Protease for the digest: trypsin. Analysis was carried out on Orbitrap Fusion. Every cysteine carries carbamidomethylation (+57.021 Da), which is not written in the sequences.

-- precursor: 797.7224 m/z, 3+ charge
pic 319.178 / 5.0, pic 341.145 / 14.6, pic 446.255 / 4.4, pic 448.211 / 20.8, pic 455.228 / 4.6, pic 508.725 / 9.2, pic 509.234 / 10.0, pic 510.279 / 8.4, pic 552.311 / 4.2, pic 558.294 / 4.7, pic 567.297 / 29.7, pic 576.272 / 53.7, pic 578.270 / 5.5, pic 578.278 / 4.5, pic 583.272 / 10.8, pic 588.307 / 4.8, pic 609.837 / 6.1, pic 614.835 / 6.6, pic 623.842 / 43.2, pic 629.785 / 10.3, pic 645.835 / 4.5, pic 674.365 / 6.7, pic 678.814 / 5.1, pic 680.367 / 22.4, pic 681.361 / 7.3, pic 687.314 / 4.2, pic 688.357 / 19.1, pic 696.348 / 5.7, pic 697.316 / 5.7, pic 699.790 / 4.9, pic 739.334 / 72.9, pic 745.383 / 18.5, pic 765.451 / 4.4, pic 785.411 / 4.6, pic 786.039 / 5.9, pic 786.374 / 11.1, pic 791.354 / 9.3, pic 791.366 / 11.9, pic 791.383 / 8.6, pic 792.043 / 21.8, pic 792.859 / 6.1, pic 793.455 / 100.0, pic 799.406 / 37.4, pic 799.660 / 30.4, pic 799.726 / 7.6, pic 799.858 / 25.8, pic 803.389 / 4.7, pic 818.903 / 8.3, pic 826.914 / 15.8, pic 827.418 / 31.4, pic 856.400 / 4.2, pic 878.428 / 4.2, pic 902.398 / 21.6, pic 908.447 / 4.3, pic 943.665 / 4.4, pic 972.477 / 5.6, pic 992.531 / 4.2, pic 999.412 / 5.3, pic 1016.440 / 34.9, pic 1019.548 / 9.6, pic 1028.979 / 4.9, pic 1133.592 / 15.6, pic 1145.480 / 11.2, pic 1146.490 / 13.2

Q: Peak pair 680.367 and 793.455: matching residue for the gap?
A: The spacing comes out at 113.088. That corresponds to leucine or isoleucine (L/I), residue mass 113.084.

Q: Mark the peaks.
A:
m/z 448.211: y4
m/z 576.272: y5 +Q
m/z 739.334: y6 +Y
m/z 902.398: y7 +Y
m/z 1016.440: y8 +N
m/z 508.725: y8^2+
m/z 1145.480: y9 +E
m/z 629.785: y10^2+ +L
m/z 799.858: y13^2+ +PEN
m/z 856.400: y14^2+ +L
m/z 552.311: b5
m/z 680.367: b6 +Q
m/z 793.455: b7 +L
m/z 1019.548: b9 +PE
m/z 510.279: b9^2+
m/z 1133.592: b10 +N
m/z 567.297: b10^2+
m/z 623.842: b11^2+ +L
m/z 688.357: b12^2+ +E
m/z 745.383: b13^2+ +N
m/z 826.914: b14^2+ +Y
m/z 908.447: b15^2+ +Y
m/z 972.477: b16^2+ +Q
m/z 999.412: y8-NH3
m/z 558.294: b10-H2O^2+
m/z 614.835: b11-H2O^2+
m/z 792.043: prec-NH3^3+
m/z 341.145: int. PEN
m/z 583.272: int. PENLE
m/z 697.316: int. PENLEN
m/z 827.418: b14^2+ isotope
m/z 1146.490: y9 isotope

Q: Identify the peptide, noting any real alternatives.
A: TVIHTQLPENLENYYQESGR
Probability correct: 99%

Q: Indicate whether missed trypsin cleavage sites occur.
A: No site was missed.

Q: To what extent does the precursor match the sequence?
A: The theoretical m/z is 797.7240, which gives an error of -2.0 ppm.

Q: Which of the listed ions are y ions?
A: y4, y5, y6, y7, y8, y9, y10, y13 and y14.

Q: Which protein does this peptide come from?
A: ATP-dependent DNA helicase RecQ (NU08_3208, A0A444VW76, Flavobacterium anhuiense), residues 297 to 316 (other genes whose proteins hold it: 2).